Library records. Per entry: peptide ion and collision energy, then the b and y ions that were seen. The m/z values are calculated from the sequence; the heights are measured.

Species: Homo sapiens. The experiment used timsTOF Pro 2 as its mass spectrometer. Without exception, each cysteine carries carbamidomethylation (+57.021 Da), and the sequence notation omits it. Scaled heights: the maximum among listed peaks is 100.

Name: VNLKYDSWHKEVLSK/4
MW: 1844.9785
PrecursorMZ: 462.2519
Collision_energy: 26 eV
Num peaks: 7
234.145 47 y2
347.229 26 y3
557.306 100 y9 2+
696.351 59 y11 2+
700.852 80 b11 2+
703.435 76 y6
840.494 24 y7

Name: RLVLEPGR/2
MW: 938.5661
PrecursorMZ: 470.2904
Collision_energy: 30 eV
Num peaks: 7
329.193 93 y3
458.236 90 y4
571.320 100 y5
611.388 77 b5
670.388 90 y6
765.462 80 b7
783.472 77 y7

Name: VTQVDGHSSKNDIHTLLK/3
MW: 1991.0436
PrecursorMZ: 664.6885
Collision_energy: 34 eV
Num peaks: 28
201.123 21 b2
306.197 100 y5 2+
329.182 24 b3
362.739 22 y6 2+
373.281 33 y3
474.329 30 y4
477.274 55 y8 2+
543.277 77 b5
611.388 8 y5
628.354 19 y11 2+
634.797 76 b12 2+
696.883 9 y12 2+
724.472 21 y6
725.394 60 y13 2+
737.358 51 b7
782.908 25 y14 2+
832.442 73 y15 2+
839.499 35 y7
896.471 52 y16 2+
923.476 39 b17 2+
946.995 37 y17 2+
953.541 23 y8
1081.636 10 y9
1168.668 33 y10
1255.700 30 y11
1392.759 21 y12
1564.808 25 y14
1663.876 65 y15

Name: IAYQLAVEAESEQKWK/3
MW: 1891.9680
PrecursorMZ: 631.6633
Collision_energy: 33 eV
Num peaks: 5
476.250 63 b4
589.334 85 b5
589.346 100 y4
617.309 58 y10 2+
1134.543 17 y9

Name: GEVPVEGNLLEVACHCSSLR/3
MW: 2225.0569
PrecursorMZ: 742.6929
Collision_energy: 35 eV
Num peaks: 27
286.140 27 b3
380.182 72 y6 2+
383.193 10 b4
460.197 53 y7 2+
462.267 12 y4
482.261 21 b5
545.250 56 y9 2+
609.771 61 y10 2+
622.298 63 y5
666.313 100 y11 2+
722.855 48 y12 2+
759.357 25 y6
779.877 65 y13 2+
808.388 79 y14 2+
872.909 68 y15 2+
895.452 43 b9
919.387 37 y7
922.443 45 y16 2+
970.969 78 y17 2+
990.424 53 y8
1020.504 20 y18 2+
1089.493 22 y9
1218.535 47 y10
1307.684 31 b13
1331.620 30 y11
1444.703 20 y12
1615.768 36 y14

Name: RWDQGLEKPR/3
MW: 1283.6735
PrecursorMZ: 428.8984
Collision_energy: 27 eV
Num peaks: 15
272.172 38 y2
343.188 10 b2
350.211 11 y6 2+
400.267 55 y3
458.215 64 b3
529.309 100 y4
555.788 15 b9 2+
586.273 37 b4
642.393 18 y5
643.295 59 b5
699.415 12 y6
756.379 13 b6
827.473 21 y7
885.421 3 b7
942.500 7 y8

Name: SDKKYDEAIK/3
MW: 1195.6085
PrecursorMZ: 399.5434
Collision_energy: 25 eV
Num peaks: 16
260.197 58 y2
311.663 12 b5 2+
331.161 100 b3
331.234 12 y3
369.177 98 b6 2+
433.735 56 y7 2+
459.256 27 b4
460.277 57 y4
497.782 12 y8 2+
555.295 97 y9 2+
575.304 58 y5
622.320 35 b5
737.346 45 b6
738.367 13 y6
866.389 62 b7
866.462 63 y7

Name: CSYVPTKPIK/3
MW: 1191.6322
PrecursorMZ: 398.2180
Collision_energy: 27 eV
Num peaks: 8
260.197 44 y2
342.226 100 y6 2+
357.250 81 y3
411.133 77 b3
485.345 20 y4
586.392 71 y5
683.445 40 y6
782.513 57 y7

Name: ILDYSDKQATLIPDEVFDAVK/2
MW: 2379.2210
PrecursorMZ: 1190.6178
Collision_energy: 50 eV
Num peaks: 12
317.218 54 y3
592.298 87 b5
678.382 43 y6
835.420 16 b7
963.478 41 b8
1019.504 100 y9
1132.589 20 y10
1245.672 18 y11
1248.647 80 b11
1361.731 23 b12
1417.757 21 y13
1545.816 16 y14

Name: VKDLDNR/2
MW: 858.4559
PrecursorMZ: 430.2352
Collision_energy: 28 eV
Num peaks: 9
175.119 12 y1
228.171 21 b2
289.162 36 y2
343.198 8 b3
404.189 7 y3
517.273 18 y4
632.300 100 y5
685.352 7 b6
760.395 20 y6